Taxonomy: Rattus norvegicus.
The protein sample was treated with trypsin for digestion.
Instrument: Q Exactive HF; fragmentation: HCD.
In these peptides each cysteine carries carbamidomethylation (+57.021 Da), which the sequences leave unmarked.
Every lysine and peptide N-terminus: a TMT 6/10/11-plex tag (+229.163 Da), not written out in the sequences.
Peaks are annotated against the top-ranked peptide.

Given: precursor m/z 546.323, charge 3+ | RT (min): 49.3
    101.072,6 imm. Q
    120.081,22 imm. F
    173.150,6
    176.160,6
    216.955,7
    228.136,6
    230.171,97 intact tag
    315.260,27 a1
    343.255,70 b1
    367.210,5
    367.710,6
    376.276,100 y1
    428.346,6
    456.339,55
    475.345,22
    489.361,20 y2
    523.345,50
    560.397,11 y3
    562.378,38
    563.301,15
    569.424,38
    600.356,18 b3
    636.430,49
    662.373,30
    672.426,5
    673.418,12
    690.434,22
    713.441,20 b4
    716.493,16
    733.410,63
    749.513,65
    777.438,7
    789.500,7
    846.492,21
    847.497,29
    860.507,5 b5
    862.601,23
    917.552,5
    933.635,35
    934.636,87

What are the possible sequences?
1) LQELFGCAIK	very strong, 99%

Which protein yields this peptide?
Arginine--tRNA ligase, cytoplasmic (Rars1, P40329), residues 80 to 89; it is shared, with other genes numbering 1.